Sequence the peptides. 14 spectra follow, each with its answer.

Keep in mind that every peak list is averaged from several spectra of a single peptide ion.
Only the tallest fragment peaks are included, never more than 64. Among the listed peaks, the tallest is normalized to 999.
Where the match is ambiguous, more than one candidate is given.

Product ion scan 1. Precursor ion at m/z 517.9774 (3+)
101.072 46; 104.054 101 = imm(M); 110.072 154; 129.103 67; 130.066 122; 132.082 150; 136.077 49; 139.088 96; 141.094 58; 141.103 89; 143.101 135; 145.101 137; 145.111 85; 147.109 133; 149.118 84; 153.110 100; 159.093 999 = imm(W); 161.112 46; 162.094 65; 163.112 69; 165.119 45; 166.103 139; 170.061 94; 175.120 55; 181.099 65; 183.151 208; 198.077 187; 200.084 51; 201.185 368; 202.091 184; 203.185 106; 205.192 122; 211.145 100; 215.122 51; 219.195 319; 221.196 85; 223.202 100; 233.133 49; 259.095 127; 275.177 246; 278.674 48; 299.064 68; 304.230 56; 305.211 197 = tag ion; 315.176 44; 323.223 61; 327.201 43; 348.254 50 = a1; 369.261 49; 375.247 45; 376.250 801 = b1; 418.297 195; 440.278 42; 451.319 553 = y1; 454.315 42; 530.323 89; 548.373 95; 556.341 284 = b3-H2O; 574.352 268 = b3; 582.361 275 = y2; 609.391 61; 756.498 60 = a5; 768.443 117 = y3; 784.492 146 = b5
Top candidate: [iTRAQ8plex]-APTPLWMK[iTRAQ8plex] [secure]
Calculated mass: 1550.9104 Da
Matched intensity: 42%
Protein: Phenylalanine--tRNA ligase beta subunit (pheT, P07395)

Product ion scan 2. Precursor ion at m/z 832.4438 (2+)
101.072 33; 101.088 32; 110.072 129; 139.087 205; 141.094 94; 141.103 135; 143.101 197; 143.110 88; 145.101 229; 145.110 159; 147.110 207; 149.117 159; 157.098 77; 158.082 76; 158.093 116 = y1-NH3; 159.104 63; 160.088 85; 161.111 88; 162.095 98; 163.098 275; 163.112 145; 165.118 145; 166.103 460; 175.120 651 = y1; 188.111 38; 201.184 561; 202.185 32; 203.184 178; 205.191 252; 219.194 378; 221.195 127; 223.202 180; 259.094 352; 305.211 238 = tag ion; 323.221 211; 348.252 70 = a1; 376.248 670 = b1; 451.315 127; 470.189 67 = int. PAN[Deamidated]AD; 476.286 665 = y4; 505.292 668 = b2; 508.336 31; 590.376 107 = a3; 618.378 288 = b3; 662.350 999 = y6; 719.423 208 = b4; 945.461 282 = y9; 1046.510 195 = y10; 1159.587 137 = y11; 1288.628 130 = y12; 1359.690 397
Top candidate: [iTRAQ8plex]-AEITPAN[Deamidated]ADTVTR [secure]
Calculated mass: 1662.8731 Da
Matched intensity: 48%
Protein: 2,3,4,5-tetrahydropyridine-2,6-dicarboxylate N-succinyltransferase (dapD, P0A9D8)

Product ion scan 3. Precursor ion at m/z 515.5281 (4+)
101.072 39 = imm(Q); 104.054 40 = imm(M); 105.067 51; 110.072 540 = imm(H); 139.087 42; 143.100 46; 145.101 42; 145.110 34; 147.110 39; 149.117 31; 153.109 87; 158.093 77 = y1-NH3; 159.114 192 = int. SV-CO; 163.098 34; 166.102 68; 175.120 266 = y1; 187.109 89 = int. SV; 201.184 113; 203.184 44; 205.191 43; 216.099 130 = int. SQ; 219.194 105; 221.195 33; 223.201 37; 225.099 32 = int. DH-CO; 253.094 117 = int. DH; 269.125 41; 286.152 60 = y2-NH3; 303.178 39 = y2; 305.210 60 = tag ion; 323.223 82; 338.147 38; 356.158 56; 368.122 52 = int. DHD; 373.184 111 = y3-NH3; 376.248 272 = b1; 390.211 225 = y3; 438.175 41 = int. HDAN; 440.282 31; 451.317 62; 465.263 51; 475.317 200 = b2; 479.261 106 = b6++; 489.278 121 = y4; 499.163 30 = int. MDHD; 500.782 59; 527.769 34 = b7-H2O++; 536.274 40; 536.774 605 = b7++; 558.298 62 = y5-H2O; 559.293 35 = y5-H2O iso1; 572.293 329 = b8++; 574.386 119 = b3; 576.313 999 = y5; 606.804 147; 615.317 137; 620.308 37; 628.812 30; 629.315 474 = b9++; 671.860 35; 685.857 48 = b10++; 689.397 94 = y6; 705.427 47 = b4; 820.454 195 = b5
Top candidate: [iTRAQ8plex]-AVVMDHDANIISVSQR [secure]
Calculated mass: 2058.0835 Da
Matched intensity: 78%
Protein: Glycerol kinase (glpK, P0A6F3)

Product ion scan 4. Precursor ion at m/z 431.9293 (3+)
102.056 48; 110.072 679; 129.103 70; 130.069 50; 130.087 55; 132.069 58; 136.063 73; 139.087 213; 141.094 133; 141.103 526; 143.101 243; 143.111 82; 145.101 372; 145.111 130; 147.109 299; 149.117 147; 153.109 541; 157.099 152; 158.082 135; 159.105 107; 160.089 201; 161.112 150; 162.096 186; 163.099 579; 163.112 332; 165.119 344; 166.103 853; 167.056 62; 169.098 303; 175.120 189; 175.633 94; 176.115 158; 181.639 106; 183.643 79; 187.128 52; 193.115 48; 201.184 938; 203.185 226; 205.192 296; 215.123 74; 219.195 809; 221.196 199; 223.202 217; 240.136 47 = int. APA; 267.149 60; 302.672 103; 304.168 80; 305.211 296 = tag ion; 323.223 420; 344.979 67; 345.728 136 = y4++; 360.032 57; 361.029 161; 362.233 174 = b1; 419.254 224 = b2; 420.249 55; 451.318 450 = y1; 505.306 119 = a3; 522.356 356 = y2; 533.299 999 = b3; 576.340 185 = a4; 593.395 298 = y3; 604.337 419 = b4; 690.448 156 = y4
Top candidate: [iTRAQ8plex]-GGNAPAAK[iTRAQ8plex] [secure]
Calculated mass: 1292.7662 Da
Matched intensity: 25%
Protein: Modulator of FtsH protease HflK (hflK, P0ABC7)

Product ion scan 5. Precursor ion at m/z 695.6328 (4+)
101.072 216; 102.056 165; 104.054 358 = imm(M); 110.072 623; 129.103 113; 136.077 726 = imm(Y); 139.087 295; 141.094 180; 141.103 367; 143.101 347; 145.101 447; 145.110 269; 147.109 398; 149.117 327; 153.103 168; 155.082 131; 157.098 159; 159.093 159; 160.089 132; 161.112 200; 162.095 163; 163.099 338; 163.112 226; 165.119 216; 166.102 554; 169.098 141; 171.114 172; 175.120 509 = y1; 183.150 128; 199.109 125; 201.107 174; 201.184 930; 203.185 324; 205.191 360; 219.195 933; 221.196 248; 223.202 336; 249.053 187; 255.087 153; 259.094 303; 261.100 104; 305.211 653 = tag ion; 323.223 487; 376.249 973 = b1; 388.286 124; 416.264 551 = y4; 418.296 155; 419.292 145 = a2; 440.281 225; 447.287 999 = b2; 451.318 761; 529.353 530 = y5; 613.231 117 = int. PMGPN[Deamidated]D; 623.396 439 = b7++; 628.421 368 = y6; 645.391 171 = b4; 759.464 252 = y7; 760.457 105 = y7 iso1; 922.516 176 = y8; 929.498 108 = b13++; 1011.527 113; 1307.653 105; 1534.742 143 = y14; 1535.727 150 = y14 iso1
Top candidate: [iTRAQ8plex]-AAPTPAK[iTRAQ8plex]PMGPN[Deamidated]DYMVIGLAR [secure]
Calculated mass: 2778.5022 Da
Matched intensity: 37%
Protein: PTS system mannose-specific EIIAB component (manX, P69797)

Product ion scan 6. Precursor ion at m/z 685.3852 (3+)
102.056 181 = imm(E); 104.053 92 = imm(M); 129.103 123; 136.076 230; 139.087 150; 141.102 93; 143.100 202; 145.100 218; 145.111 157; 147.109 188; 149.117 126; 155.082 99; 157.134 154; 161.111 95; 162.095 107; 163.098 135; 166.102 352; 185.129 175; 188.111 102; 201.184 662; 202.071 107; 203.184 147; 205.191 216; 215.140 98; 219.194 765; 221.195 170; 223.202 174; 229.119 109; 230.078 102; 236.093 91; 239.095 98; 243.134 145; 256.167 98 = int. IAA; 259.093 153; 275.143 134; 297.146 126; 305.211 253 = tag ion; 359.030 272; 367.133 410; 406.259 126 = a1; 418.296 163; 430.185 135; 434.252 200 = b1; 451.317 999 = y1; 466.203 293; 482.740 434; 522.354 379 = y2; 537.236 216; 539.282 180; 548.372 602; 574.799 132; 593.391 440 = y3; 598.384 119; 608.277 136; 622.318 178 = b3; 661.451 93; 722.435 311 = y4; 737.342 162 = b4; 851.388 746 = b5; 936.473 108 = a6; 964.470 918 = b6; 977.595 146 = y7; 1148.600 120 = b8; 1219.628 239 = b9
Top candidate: [iTRAQ8plex]-EGMN[Deamidated]NIIAAIEAAK[iTRAQ8plex] [probable]
Calculated mass: 2053.1339 Da
Matched intensity: 38%
Protein: DNA-binding transcriptional activator EvgA (evgA, P0ACZ4)

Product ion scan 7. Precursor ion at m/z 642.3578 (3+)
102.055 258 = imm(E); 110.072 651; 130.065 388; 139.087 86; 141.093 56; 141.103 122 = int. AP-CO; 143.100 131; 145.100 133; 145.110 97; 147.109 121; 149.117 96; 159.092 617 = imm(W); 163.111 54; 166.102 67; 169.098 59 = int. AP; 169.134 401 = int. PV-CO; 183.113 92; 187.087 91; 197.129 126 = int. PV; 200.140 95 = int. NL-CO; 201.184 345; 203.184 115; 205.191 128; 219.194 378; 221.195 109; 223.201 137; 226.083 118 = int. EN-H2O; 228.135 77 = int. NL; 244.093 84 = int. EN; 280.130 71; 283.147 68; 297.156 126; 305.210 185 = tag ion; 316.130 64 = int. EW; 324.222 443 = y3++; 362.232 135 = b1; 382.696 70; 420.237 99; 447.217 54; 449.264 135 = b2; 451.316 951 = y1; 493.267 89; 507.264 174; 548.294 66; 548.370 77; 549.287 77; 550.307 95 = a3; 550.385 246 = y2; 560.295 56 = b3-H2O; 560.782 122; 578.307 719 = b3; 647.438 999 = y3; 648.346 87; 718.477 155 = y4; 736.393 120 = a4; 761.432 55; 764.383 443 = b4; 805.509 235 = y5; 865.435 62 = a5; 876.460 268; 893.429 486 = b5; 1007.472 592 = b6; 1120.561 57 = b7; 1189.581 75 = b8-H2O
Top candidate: [iTRAQ8plex]-GSEWENLSAPVK[iTRAQ8plex] [secure]
Calculated mass: 1924.0516 Da
Matched intensity: 63%

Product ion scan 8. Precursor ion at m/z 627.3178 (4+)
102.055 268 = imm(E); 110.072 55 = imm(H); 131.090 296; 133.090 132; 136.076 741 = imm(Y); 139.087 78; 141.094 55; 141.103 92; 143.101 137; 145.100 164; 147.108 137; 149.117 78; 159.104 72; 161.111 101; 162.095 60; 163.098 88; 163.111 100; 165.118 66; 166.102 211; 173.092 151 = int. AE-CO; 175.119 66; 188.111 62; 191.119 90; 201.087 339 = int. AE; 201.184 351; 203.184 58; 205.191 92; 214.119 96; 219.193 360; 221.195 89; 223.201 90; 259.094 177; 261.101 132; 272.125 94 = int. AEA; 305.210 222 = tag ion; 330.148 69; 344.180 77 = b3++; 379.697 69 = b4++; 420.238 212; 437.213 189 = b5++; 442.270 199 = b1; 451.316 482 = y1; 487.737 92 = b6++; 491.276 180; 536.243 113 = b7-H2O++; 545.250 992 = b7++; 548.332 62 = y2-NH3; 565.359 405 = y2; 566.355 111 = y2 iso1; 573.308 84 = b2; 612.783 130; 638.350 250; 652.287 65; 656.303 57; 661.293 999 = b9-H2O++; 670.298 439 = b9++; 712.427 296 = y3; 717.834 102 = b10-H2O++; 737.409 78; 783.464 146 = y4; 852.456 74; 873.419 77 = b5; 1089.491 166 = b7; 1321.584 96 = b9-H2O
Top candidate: [iTRAQ8plex]-HMNADTDYSIAEAAFNK[iTRAQ8plex] [secure]
Calculated mass: 2505.2419 Da
Matched intensity: 60%
Protein: Maltose/maltodextrin-binding periplasmic protein (malE, P0AEX9)

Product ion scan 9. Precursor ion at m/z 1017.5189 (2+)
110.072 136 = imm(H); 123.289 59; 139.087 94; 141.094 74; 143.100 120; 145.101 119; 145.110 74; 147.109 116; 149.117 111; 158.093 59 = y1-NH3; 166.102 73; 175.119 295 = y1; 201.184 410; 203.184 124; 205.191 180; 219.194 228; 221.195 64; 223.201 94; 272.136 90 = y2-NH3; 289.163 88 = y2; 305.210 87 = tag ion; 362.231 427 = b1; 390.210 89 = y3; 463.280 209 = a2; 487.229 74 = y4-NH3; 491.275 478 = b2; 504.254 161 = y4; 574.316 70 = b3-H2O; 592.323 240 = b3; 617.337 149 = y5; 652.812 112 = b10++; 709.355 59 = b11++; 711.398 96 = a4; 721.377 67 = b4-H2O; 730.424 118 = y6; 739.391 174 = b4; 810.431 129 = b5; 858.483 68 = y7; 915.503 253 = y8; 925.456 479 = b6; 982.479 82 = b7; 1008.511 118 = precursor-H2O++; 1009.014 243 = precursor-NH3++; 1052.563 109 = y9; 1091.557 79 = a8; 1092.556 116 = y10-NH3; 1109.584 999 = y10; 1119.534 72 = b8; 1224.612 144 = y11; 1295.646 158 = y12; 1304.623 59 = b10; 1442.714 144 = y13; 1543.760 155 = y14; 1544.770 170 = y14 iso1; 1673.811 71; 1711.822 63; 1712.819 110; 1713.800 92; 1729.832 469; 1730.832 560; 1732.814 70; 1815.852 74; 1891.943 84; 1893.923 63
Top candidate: [iTRAQ8plex]-GETFADGHGQLLNTNR [secure]
Calculated mass: 2033.0233 Da
Matched intensity: 66%
Protein: Respiratory nitrate reductase 1 alpha chain (narG, P09152)

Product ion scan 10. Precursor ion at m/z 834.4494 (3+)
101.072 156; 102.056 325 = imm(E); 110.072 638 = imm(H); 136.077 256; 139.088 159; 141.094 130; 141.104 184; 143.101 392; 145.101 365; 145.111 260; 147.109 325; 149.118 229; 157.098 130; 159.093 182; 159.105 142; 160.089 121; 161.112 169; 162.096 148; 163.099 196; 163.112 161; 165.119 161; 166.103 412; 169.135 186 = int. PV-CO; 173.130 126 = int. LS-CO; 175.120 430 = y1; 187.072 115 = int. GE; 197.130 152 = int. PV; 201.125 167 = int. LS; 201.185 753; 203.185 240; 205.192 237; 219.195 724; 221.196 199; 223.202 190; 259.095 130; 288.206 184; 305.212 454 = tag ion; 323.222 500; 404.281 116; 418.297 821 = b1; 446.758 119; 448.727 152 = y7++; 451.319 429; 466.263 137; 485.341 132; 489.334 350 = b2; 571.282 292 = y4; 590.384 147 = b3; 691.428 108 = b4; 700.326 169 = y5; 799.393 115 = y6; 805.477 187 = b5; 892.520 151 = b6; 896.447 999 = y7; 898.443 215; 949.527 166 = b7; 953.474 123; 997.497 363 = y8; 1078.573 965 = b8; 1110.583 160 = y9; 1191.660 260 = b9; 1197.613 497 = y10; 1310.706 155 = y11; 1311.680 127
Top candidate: [iTRAQ8plex]-IATTNSGELLSLTPVEHVC[Carbamidomethyl]R [secure]
Calculated mass: 2500.3262 Da
Matched intensity: 49%
Protein: Uncharacterized protein YbjD (ybjD, P75828)

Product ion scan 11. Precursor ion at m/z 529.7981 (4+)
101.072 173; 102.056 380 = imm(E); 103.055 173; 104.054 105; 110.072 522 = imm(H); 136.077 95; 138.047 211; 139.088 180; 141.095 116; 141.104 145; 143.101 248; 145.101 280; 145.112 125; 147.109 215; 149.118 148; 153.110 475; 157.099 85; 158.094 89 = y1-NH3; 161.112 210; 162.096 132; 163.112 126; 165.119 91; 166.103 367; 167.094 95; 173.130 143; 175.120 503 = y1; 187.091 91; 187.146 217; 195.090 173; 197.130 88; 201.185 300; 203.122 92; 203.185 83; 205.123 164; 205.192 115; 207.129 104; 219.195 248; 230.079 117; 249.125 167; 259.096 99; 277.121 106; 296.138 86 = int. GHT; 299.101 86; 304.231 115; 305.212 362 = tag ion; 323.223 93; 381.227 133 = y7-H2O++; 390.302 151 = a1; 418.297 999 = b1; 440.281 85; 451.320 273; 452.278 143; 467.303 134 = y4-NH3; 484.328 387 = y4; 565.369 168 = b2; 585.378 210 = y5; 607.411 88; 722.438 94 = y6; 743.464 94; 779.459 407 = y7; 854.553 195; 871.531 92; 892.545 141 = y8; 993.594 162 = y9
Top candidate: [iTRAQ8plex]-IFEDNSLTIGHTPLVR [secure]
Calculated mass: 2115.1631 Da
Matched intensity: 40%
Protein: Cysteine synthase A (cysK, P0ABK5)

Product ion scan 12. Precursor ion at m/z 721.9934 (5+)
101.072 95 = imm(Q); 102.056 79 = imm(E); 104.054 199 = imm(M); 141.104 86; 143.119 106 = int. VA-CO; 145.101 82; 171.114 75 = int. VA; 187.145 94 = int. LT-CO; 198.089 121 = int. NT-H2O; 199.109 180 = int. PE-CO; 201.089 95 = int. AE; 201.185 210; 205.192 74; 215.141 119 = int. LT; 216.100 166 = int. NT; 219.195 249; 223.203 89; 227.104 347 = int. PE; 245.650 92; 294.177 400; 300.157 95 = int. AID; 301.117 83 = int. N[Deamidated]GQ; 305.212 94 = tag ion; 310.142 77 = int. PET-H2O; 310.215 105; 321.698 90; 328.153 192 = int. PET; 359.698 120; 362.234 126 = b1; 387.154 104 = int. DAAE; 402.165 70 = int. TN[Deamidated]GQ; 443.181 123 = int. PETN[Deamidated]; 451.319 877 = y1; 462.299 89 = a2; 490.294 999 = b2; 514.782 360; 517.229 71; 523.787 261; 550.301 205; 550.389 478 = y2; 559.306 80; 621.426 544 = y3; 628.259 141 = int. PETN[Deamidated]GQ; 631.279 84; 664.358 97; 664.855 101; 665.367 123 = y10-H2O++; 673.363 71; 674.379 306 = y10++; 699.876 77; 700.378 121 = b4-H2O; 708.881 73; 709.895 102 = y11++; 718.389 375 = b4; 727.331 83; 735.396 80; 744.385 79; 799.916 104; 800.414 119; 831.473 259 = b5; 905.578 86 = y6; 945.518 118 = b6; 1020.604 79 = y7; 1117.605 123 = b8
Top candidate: [iTRAQ8plex]-GQPMLNTAIDAAEMILTLAPETN[Deamidated]GQVAVK[iTRAQ8plex] [probable]
Calculated mass: 3604.9306 Da
Matched intensity: 68%
Protein: Respiratory nitrate reductase 1 alpha chain (narG, P09152)

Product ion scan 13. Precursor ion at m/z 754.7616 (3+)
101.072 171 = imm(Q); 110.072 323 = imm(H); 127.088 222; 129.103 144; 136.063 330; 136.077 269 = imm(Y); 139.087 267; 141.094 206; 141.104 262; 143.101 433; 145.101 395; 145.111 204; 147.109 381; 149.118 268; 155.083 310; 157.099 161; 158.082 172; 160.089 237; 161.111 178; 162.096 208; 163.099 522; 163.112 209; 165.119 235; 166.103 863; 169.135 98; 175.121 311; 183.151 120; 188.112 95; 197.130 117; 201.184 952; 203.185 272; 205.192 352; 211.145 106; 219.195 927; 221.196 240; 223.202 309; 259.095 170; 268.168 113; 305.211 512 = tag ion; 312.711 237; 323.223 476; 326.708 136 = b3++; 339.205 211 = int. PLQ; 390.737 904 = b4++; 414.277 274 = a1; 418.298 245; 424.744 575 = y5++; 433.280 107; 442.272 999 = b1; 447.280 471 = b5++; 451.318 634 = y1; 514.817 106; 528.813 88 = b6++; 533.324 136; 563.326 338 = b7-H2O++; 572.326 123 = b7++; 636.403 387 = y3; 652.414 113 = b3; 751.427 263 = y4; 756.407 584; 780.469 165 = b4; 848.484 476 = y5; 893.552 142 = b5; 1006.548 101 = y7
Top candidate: [iTRAQ8plex]-HPLQLYSLGTPN[Deamidated]GQK[iTRAQ8plex] [secure]
Calculated mass: 2261.2629 Da
Matched intensity: 38%
Protein: Disulfide-bond oxidoreductase YghU (yghU, Q46845)

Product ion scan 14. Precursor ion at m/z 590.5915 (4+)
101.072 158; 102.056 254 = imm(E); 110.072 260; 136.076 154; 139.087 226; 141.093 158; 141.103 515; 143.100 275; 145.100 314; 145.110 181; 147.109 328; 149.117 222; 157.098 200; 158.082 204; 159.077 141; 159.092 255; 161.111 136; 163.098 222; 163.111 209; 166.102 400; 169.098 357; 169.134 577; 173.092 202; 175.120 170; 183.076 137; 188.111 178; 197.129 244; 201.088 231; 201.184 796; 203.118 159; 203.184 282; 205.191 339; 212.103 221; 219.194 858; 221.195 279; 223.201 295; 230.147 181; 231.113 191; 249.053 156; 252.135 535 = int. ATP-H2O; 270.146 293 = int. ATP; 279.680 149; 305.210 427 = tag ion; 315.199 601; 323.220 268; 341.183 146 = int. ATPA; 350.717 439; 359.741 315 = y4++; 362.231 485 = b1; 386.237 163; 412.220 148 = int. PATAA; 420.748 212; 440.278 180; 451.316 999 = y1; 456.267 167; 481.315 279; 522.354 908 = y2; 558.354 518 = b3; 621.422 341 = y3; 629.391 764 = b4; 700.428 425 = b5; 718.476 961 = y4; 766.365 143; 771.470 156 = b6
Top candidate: [iTRAQ8plex]-GPVAAASAEATPATAAPVAK[iTRAQ8plex] [secure]
Calculated mass: 2358.3368 Da
Matched intensity: 37%
Protein: PTS system N-acetylglucosamine-specific EIICBA component (nagE, P09323)

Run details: The sample comes from Escherichia coli. Tandem mass spectra were obtained by HCD.